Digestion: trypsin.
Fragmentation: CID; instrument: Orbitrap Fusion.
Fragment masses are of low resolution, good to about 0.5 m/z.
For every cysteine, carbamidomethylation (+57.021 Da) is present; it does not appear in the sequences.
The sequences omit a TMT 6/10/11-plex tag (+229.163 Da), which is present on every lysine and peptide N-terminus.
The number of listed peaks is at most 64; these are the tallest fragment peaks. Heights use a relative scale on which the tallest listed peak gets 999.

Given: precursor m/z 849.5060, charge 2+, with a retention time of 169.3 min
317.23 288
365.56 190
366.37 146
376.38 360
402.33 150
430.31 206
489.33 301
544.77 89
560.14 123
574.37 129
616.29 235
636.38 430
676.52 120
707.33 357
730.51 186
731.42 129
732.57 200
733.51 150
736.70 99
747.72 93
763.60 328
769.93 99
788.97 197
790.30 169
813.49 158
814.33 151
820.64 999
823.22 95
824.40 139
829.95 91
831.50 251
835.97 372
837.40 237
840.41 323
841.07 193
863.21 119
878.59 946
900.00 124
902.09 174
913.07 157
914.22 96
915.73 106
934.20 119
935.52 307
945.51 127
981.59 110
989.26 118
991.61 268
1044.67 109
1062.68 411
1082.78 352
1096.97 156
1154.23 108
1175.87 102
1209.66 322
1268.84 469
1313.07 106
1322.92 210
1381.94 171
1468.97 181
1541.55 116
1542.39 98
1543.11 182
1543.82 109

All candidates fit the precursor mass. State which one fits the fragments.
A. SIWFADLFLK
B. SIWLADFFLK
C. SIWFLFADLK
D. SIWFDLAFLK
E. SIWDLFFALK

Candidate D. Matched fragment ions of the b and y series: 14 for A, 13 for B, 12 for C, 18 for D and 14 for E.

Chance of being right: 99%
Labelled peaks: b1 = 317.23, y1 = 376.38, a2 = 402.33, b2 = 430.31, y2 = 489.33, b3 = 616.29, y3 = 636.38, y4 = 707.33, b4 = 763.60, y5 = 820.64, parent-H2O 2+ = 840.41, b5 = 878.59, y6 = 935.52, b6 = 991.61, b7-H2O = 1044.67, b7 = 1062.68, y7 = 1082.78, b8 = 1209.66, y8 = 1268.84, b9 = 1322.92, y9 = 1381.94